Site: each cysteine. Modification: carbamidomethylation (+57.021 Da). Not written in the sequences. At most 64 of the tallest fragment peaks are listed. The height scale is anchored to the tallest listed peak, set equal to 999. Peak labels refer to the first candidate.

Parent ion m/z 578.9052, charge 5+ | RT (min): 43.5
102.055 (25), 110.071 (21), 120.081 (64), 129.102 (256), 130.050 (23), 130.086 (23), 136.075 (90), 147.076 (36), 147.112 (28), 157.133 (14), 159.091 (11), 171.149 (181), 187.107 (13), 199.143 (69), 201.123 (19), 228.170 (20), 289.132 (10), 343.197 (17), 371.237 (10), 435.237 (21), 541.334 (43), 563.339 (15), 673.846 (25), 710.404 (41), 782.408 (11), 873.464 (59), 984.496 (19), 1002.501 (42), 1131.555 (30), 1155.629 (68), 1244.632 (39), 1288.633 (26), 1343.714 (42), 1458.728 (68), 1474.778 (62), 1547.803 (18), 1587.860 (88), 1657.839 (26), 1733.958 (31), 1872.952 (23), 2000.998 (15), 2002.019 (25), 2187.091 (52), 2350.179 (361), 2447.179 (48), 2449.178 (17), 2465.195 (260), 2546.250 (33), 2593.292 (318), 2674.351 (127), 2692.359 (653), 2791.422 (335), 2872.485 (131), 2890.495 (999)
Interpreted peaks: prec = 2890.495; y22 = 2692.359; y19 = 2350.179; y23 = 2791.422; y21 = 2593.292; y20 = 2465.195; y1-H2O = 129.102; a2 = 171.149; y22-H2O = 2674.351; immonium Y = 136.075; b2 = 199.143; y11 = 1458.728; immonium F = 120.081; y6 = 873.464; y18 = 2187.091; y20-H2O = 2447.179; b5 = 541.334; y7 = 1002.501; y10 = 1343.714; y5 = 710.404; y9 = 1244.632; y8 = 1131.555; y1 = 147.112; y21-NH3++ = 1288.633; immonium E = 102.055; y1-NH3 = 130.086; y15 = 1872.952; y3 = 435.237; VK internal = 228.170; y7-H2O = 984.496; b14 = 1547.803; VKD internal = 343.197; y4 = 563.339; b18-NH3 = 2000.998; KC internal = 289.132
Possible identities:
  VVVKDYGKESQAKDVIEEYFKCKK (99%)
Chemical formula: C130H208N32O40S
Precursor mass error: -1.7 ppm
Explained intensity: 87%
Bond coverage: 17 of 23
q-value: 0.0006
Source protein: Small ribosomal subunit protein eS12 (Rps12, P63323)
Protein positions: 109-132
Observed mass: 2889.490 Da

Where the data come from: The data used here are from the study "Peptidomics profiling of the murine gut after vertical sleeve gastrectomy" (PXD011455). Material from Mus musculus was analysed. Experimental condition: extract: 80% acetonitrile supernatant, HLB solid phase extraction, reduced and alkylated peptides. Take into account that no protease digestion was applied to these peptides. Source instrument: Q Exactive.